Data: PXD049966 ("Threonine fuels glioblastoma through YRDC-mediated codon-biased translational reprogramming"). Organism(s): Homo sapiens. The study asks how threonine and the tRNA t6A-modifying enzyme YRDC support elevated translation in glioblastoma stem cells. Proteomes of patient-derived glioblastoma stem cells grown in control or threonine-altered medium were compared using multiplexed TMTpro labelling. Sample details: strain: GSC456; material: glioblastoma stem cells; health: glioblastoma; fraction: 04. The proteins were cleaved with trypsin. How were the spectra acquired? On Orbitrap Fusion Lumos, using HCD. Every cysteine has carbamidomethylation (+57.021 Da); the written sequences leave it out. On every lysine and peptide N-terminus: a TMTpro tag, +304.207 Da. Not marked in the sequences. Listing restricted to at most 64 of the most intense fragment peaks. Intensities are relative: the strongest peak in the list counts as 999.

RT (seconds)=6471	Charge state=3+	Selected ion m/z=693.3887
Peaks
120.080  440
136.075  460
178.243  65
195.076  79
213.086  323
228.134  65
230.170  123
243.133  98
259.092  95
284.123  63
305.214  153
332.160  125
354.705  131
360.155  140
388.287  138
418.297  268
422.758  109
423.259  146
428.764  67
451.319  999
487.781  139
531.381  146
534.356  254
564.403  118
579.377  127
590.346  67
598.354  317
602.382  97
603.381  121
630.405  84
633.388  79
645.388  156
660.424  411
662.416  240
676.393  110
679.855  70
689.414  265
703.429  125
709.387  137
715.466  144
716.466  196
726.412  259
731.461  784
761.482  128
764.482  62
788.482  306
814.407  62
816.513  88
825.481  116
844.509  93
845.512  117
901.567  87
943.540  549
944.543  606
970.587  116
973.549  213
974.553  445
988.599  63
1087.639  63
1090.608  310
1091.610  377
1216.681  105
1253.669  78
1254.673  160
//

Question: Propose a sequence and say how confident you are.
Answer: ILEAPDFYVQM[+15.9949]K
Conf.: 99%

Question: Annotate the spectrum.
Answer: 451.319 y1 | 731.461 b4 | 944.543 b6 isotope | 943.540 b6 | 136.075 Imm-Y | 120.080 Imm-F | 660.424 b3 | 1091.610 b7 isotope | 213.086 internal PD | 598.354 y2 | 1090.608 b7 | 418.297 b1 | 726.412 y3 | 534.356 y2-CH4SO | 662.416 y3-CH4SO | 305.214 whole tag | 531.381 b2 | 360.155 internal PDF | 709.387 y3-NH3 | 761.482 y4-CH4SO | 825.481 y4 | 243.133 internal LE | 1253.669 b8 | 228.134 internal VQ | 284.123 internal APD